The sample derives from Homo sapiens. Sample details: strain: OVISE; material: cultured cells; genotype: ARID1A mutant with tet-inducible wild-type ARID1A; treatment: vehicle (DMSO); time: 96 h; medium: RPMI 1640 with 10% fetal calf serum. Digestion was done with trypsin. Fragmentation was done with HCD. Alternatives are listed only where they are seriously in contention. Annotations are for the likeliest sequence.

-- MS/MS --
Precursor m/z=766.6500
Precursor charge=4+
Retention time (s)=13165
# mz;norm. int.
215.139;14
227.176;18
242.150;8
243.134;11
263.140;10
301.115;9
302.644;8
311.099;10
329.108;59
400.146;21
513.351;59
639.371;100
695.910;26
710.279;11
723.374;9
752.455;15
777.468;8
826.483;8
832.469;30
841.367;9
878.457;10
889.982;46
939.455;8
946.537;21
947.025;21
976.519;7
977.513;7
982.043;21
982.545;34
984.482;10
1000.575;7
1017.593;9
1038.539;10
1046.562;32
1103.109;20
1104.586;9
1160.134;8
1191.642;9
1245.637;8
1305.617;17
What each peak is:
513.351 y4
826.483 y7 +PTD
639.371 y11^2
695.910 y12^2 +L
752.455 y13^2 +I
832.469 y14^2 +C(cam)
889.982 y15^2 +D
982.043 y17^2 +AL
1046.562 y18^2 +E
1103.109 y19^2 +L
329.108 b3 +(ac)-DGN
400.146 b4 +A
311.099 b3-H2O
841.367 b9-H2O
301.115 a3
215.139 TL internal
227.176 LL internal
243.134 LE internal
982.545 y17^2+i
Ranking:
  (ac)-DGNASGTTLLEALDC(cam)ILPPTRPTDKPLR 90%
Modified residues: acetylation on the N-terminus and carbamidomethylation on C15; Molecular formula: C131H219N37O45S; Cleavages seen: 12 of 27; Observed mass: 3062.571 Da